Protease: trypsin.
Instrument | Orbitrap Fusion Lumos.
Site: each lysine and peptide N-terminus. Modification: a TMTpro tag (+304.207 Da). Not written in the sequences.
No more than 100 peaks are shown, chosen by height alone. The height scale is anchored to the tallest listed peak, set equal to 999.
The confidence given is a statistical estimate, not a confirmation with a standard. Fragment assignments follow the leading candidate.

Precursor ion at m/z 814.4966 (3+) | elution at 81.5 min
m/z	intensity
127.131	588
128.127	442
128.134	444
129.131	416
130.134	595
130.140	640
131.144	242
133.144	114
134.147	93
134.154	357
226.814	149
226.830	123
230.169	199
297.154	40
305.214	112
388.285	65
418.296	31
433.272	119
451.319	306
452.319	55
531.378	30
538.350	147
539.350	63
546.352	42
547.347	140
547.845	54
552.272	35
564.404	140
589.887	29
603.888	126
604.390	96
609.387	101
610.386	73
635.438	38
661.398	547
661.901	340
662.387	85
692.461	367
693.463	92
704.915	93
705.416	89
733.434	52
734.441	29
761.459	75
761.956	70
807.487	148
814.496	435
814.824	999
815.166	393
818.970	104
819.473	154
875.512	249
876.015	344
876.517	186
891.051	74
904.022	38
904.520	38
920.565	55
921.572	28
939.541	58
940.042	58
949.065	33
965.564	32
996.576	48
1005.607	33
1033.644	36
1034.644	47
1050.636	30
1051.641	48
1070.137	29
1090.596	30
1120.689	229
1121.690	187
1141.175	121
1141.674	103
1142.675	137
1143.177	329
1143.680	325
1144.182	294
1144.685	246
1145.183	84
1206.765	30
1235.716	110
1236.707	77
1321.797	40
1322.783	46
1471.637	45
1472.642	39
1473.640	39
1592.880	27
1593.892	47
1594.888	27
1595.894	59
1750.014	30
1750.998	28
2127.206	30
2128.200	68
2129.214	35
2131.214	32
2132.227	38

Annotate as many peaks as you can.
y1 at 451.319, y2 at 564.404, y3 at 635.438, y4 at 692.461, y5 at 807.487, y6 at 920.565, y7 at 1033.644, y8 at 1120.689, y9 at 1235.716, y11^2 at 891.051, b1 at 433.272, b2 at 546.352, b4^2 at 547.347, b5 at 1206.765, b5^2 at 603.888, b6 at 1321.797, b6^2 at 661.398, b7^2 at 704.915, b8^2 at 761.459, b10 at 1750.014, b10^2 at 875.512, b11^2 at 904.022, b12^2 at 939.541, prec^3 at 814.496, whole tag at 305.214, reporter at 127.131, reporter at 128.127, reporter at 128.134, reporter at 129.131, reporter at 130.134, reporter at 130.140, reporter at 131.144, reporter at 133.144, reporter at 134.147, reporter at 134.154, y1 isotope at 452.319, b4^2 isotope at 547.845, b5^2 isotope at 604.390, b6^2 isotope at 661.901, y4 isotope at 693.463, b7^2 isotope at 705.416, b8^2 isotope at 761.956, prec^3 isotope at 814.824, prec^3 2nd isotope at 815.166, b10^2 isotope at 876.015, b10^2 2nd isotope at 876.517, b11^2 isotope at 904.520, y6 isotope at 921.572, b12^2 isotope at 940.042, y7 isotope at 1034.644, y8 isotope at 1121.690

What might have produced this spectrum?
QLDKLN[Deamidated]SLLDGALK
Confidence in the match: secure
Runners-up: nothing close

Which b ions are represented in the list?
b1, b2, b4, b5, b6, b7, b8, b10, b11 and b12.

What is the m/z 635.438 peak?
m/z 635.438 is due to y3, that is, the last 3 residues (ALK), charge 1+.

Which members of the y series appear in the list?
y1, y2, y3, y4, y5, y6, y7, y8, y9 and y11.